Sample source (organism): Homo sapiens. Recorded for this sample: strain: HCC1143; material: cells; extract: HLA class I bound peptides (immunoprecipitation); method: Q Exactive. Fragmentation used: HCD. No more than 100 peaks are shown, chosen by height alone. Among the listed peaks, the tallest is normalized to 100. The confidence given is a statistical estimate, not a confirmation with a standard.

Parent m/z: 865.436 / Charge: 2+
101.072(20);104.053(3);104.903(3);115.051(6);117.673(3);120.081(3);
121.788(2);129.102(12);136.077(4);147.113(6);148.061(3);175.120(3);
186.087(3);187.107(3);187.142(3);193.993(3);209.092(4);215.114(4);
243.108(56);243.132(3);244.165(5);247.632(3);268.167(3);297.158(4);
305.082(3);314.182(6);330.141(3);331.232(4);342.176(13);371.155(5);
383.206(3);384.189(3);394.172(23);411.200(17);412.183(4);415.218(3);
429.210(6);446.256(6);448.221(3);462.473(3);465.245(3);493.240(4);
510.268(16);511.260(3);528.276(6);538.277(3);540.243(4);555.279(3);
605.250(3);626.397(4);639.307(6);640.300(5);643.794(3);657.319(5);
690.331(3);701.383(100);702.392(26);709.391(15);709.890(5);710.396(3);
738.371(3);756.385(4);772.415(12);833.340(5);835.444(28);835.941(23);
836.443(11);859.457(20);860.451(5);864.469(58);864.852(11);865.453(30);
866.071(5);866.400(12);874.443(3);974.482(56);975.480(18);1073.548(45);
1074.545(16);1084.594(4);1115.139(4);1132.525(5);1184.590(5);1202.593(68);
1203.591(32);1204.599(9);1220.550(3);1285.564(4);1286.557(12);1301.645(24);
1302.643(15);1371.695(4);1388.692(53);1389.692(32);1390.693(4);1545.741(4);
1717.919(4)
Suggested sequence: GGQVSVEVDSAPGTDLAK, 0.99
Calculated mass: 1728.8530 Da; Intensity explained: 67%; Cleavages seen: 13 of 17; Observed mass: 1728.857 Da
Identified fragments: 101.072: Q immonium, 115.051: b2, 129.102: y1-H2O, 147.113: y1, 186.087: internal GQ, 187.107: internal VS, 215.114: a3, 243.108: b3, 314.182: a4, 331.232: y3, 342.176: b4, 371.155: internal DSAP, 411.200: b5-H2O, 412.183: b5-NH3, 415.218: internal VSVE, 429.210: b5, 446.256: y4, 510.268: b6-H2O, 511.260: b6-NH3, 528.276: b6, 555.279: internal PGTDLA, 639.307: b7-H2O, 640.300: b7-NH3, 657.319: b7, 701.383: y7, 702.392: y7 iso1, 738.371: b8-H2O, 756.385: b8, 772.415: y8, 859.457: y9, 974.482: y10, 975.480: y10 iso1, 1073.548: y11, 1074.545: y11 iso1, 1184.590: y12-H2O, 1202.593: y12, 1203.591: y12 iso1, 1204.599: y12 iso2, 1301.645: y13, 1302.643: y13 iso1, 1388.692: y14, 1389.692: y14 iso1, 1390.693: y14 iso2